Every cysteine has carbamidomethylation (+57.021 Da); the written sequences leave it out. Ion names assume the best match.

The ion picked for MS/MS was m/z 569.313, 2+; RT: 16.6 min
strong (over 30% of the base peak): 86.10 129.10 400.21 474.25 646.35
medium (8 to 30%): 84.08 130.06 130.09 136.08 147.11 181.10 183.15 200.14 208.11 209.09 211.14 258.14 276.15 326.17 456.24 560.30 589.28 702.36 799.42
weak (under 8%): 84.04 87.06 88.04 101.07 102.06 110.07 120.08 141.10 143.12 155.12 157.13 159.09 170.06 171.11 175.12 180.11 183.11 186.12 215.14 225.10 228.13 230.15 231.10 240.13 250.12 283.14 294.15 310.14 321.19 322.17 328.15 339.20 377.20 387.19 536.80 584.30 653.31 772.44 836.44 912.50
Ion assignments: imm. E-H2O 84.04; imm. K-NH3 84.08; imm. L/I 86.10; imm. D 88.04; a1+ 101.07; imm. E 102.06; y1-H2O+ 129.10; y1-NH3+ 130.09; y1+ 147.11; int. PL-CO 183.15; b2-H2O+ 208.11; b2-NH3+ 209.09; int. PL 211.14; int. TE 231.10; y2-H2O+ 258.14; y2+ 276.15; int. PTE-H2O 310.14; b3-H2O+ 321.19; b3-NH3+ 322.17; int. PLD 326.17; int. PTE 328.15; b3+ 339.20; y3+ 377.20; y7++ 400.21; y4-H2O+ 456.24; y4+ 474.25; prec-H2O++ 560.30; y5+ 589.28; b6-H2O+ 646.35; int. PLDPTE 653.31; y6+ 702.36; y7+ 799.42; y8+ 912.50
Sequences that fit:
* QPLPLDPTEK 0.99
Mods: none
Chemical formula: C51H84N12O17
Calculated monoisotopic mass: 1136.6077 Da
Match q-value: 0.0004
Protein: Aspartate--tRNA(Asp/Asn) ligase (aspS, O26328)
Location: 108-117
Measured neutral mass: 1136.611 Da

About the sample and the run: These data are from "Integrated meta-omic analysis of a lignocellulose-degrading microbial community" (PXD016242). Cells separated from substrate by centrifugation, bead-beating lysis, SDS-PAGE with each lane cut into 16 slices, in-gel trypsin digestion, C18 desalting; nanoLC-MS/MS on Q Exactive, 90 min gradient, data-dependent top-10, label-free quantification. Experimental condition: organism: SEM1b microbial consortium (Ruminiclostridium thermocellum, Coprothermobacter proteolyticus, Methanothermobacter thermautotrophicus and others); material: cells from culture; medium: spruce cellulose medium; time: 18 h. Proteins were proteolysed with trypsin. MS/MS on Q Exactive, fragmentation by HCD.